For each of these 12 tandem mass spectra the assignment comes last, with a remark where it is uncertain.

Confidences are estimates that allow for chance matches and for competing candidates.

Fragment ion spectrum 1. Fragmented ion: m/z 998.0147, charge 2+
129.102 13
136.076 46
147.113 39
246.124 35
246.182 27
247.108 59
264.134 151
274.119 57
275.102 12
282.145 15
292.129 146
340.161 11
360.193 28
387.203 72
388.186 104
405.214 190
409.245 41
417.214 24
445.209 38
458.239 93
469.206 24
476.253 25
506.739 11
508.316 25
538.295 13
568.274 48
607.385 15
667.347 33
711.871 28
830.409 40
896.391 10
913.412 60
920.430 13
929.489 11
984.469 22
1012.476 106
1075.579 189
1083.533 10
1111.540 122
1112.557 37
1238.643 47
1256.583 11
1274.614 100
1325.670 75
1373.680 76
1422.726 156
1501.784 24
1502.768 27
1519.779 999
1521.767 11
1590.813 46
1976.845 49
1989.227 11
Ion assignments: 147.113: y_1; 246.182: y_2; 409.245: y_3; 508.316: y_4; 607.385: y_5; 1075.579: y_9; 538.295: y_9++; 1238.643: y_10; 1325.670: y_11; 1422.726: y_12; 711.871: y_12++; 1519.779: y_13; 1590.813: y_14; 292.129: b_2; 405.214: b_3; 476.253: b_4; 129.102: y_1-H2O; 1501.784: y_13-H2O; 1502.768: y_13-NH3; 274.119: b_2-H2O; 275.102: b_2-NH3; 387.203: b_3-H2O; 388.186: b_3-NH3; 458.239: b_4-H2O; 264.134: a_2; 282.145: internal-PPS; 340.161: internal-PNQ; 445.209: internal-PPSY; 469.206: internal-PNQE; 568.274: internal-PNQEV; 136.076: Imm-Y
Candidate: QYLAPPSYPNQEVVYVK
Confidence: 0.99
Other contenders: none found
Modifications: none
Chemical formula: C94H139N21O27
Species: Trichoplusia ni

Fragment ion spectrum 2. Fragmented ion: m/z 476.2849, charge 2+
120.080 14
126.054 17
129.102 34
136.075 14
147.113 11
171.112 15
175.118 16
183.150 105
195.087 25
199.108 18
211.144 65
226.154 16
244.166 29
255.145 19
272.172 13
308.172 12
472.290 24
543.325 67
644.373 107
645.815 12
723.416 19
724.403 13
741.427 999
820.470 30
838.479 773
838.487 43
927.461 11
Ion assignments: 175.118: y_1; 272.172: y_2; 472.290: y_4; 543.325: y_5; 644.373: y_6; 741.427: y_7; 838.479: y_8; 211.144: b_2; 255.145: y_2-NH3; 723.416: y_7-H2O; 724.403: y_7-NH3; 820.470: y_8-H2O; 183.150: a_2; 171.112: internal-PT-CO; 199.108: internal-PT
Candidate: IPPTASLPR
Confidence: 0.99
Other contenders: none found
Modifications: none
Chemical formula: C43H74N12O12
Species: Trichoplusia ni

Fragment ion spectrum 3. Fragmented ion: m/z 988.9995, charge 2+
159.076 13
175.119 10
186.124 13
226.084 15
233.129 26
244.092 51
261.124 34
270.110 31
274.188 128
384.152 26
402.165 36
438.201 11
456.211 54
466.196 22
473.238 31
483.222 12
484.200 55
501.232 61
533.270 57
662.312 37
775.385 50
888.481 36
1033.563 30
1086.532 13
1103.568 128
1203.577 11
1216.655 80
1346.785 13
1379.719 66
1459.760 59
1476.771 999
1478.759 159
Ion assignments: 175.119: y_1; 274.188: y_2; 533.270: y_5; 662.312: y_6; 888.481: y_8; 1103.568: y_10; 1216.655: y_11; 1379.719: y_12; 1476.771: y_13; 159.076: b_2; 402.165: b_4; 501.232: b_5; 1086.532: y_10-NH3; 1459.760: y_13-NH3; 270.110: b_3-H2O; 384.152: b_4-H2O; 483.222: b_5-H2O; 484.200: b_5-NH3; 473.238: a_5; 226.084: internal-EN-H2O; 233.129: internal-PY-CO; 244.092: internal-EN; 261.124: internal-PY
Candidate: GTENVPYLNTLLEGSDVR
Confidence: 0.99
Other contenders: none found
Modifications: none
Chemical formula: C85H137N23O31
Species: Trichoplusia ni

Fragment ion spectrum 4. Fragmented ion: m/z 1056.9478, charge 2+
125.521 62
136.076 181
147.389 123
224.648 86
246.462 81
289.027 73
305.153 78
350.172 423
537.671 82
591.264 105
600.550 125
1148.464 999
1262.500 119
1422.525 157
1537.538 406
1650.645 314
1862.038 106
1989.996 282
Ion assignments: 591.264: y_4; 1148.464: y_9; 1262.500: y_10; 1422.525: y_11; 1537.538: y_12; 1650.645: y_13; 350.172: b_3; 136.076: Imm-Y
Candidate: SVYILDC[+57.0215]NPQGC[+57.0215]DQQC[+57.0215]R
Confidence: 0.90
Other contenders: none found
Modifications: carbamidomethylation on C7, carbamidomethylation on C12 and carbamidomethylation on C16
Chemical formula: C84H133N27O31S3
Species: Trichoplusia ni

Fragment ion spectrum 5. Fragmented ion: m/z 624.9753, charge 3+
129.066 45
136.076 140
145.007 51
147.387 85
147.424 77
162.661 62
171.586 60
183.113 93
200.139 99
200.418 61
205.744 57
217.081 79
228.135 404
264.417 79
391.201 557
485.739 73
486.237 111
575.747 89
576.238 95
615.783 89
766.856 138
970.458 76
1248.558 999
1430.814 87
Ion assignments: 391.201: y_3; 766.856: y_15++; 228.135: b_2; 200.139: a_2
Candidate: LNLSESSSGSQGHVVPM[+15.9949]K
Confidence: 0.60
Other contenders: another sequence or form (0.40)

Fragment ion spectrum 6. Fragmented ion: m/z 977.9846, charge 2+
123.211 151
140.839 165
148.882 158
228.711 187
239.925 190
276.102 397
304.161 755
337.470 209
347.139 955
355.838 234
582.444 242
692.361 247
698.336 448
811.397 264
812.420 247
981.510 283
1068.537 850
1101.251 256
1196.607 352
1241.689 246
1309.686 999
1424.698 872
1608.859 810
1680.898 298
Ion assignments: 304.161: y_2; 811.397: y_7; 981.510: y_9; 1068.537: y_10; 1196.607: y_11; 1309.686: y_12; 1424.698: y_13; 1608.859: y_15; 276.102: b_2; 347.139: b_3
Candidate: M[+15.9949]QAALDLQSGILHAADER
Confidence: 0.99
Other contenders: none found
Modifications: oxidation on M1
Chemical formula: C81H135N25O29S

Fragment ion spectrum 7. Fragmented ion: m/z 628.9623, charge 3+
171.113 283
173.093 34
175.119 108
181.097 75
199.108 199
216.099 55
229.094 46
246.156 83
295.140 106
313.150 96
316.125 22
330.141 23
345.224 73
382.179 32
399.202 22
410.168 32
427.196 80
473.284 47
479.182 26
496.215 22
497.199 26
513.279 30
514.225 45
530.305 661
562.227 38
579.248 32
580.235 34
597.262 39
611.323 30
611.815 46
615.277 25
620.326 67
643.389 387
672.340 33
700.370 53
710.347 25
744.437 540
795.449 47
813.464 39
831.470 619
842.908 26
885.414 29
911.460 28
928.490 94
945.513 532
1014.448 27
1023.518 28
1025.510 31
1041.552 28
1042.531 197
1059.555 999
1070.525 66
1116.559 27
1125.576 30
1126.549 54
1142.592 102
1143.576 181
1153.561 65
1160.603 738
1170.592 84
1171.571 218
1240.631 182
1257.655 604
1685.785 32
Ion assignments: 672.340: y_5; 842.908: y_14++; 885.414: b_8; 1014.448: b_9; 173.093: a_2
Candidate: AEVNRADEEAQFSYQK
Confidence: 0.90
Other contenders: none found
Modifications: none
Chemical formula: C80H121N23O30
Species: Trichoplusia ni

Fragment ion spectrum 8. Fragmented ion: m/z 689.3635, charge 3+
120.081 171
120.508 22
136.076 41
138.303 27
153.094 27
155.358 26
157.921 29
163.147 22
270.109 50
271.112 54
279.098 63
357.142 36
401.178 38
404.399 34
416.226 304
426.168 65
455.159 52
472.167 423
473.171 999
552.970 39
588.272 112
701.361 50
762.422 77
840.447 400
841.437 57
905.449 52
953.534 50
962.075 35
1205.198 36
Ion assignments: 416.226: y_4; 588.272: y_6; 701.361: y_7; 905.449: y_9; 762.422: b_8; 270.109: internal-GDP; 357.142: internal-GDPS; 120.081: Imm-F
Candidate: GGHNVIALLGGATGFIGDPSGR
Confidence: 0.60
Other contenders: another sequence or form (0.40)

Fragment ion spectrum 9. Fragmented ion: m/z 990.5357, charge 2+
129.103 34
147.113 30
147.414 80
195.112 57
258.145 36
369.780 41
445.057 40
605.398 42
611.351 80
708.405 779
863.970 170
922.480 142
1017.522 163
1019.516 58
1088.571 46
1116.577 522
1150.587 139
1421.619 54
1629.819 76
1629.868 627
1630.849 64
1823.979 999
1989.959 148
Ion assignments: 147.113: y_1; 611.351: y_6; 708.405: y_7; 1150.587: y_11; 1629.868: y_16; 863.970: y_17++; 1823.979: y_18; 258.145: y_2-NH3; 129.103: a_2; 195.112: internal-PP
Candidate: GVPPPPALTPDMVPPPAAQK
Confidence: 0.90
Other contenders: none found
Modifications: none
Chemical formula: C91H146N22O25S
Species: Trichoplusia ni

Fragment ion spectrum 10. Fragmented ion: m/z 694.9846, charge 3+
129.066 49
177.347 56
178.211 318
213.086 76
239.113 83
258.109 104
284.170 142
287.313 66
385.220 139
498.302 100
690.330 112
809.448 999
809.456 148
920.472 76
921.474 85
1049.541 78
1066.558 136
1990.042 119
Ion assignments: 284.170: y_2; 385.220: y_3; 498.302: y_4; 809.448: y_7; 1066.558: y_9; 920.472: y_8-NH3; 1049.541: y_9-NH3; 213.086: internal-PD; 239.113: internal-TH; 258.109: internal-EQ; 921.474: y_8-NH3 iso1
Candidate: QNGPSEM[+15.9949]EQEQPDVITHK
Confidence: 0.90
Other contenders: none found
Modifications: oxidation on M7
Chemical formula: C85H135N25O34S
Species: Trichoplusia ni

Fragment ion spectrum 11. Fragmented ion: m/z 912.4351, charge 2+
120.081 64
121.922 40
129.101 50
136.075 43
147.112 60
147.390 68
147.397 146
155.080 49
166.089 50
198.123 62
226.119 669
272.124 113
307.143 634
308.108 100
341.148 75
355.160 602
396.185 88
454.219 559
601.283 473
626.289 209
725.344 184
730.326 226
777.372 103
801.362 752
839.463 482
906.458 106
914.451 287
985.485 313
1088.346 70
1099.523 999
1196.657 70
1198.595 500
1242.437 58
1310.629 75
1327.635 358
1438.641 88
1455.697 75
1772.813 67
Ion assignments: 147.112: y_1; 307.143: y_2; 454.219: y_3; 601.283: y_4; 730.326: y_5; 801.362: y_6; 914.451: y_7; 985.485: y_8; 1099.523: y_9; 1198.595: y_10; 1327.635: y_11; 1455.697: y_12; 272.124: b_3; 626.289: b_6; 725.344: b_7; 1310.629: y_11-NH3; 129.101: a_2; 198.123: internal-PQ-CO; 226.119: internal-PQ; 308.108: internal-FC[+57.0215]; 341.148: internal-DPQ; 355.160: internal-PQE; 120.081: Imm-F
Candidate: VGDPQEVNAIAEFFC[+57.0215]K
Confidence: 0.99
Other contenders: none found
Modifications: carbamidomethylation on C15
Chemical formula: C81H122N20O26S
Species: Trichoplusia ni

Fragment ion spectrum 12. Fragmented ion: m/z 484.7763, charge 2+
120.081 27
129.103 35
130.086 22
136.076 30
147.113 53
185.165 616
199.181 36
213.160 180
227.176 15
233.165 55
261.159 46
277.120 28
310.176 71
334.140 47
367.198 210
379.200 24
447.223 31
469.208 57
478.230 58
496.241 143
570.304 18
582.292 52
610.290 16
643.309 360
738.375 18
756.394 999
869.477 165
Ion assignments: 147.113: y_1; 310.176: y_2; 367.198: y_3; 496.241: y_4; 643.309: y_5; 756.394: y_6; 869.477: y_7; 213.160: b_2; 129.103: y_1-H2O; 130.086: y_1-NH3; 478.230: y_4-H2O; 185.165: a_2; 199.181: internal-II-CO; 227.176: internal-II; 233.165: internal-IF-CO; 261.159: internal-IF; 277.120: internal-FE; 334.140: internal-FEG; 447.223: internal-IFEG; 120.081: Imm-F; 136.076: Imm-Y
Candidate: VIIFEGYK
Confidence: 0.99
Other contenders: none found
Modifications: none
Chemical formula: C48H73N9O12
Species: Trichoplusia ni

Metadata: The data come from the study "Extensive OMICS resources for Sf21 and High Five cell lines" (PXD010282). Species listed for the study: Spodoptera frugiperda and Trichoplusia ni. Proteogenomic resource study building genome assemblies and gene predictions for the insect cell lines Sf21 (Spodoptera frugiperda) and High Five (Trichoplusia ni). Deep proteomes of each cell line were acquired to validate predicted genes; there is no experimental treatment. The sample was digested using trypsin. Fragment m/z values are singly charged equivalents where a charge could be assigned, and as recorded otherwise.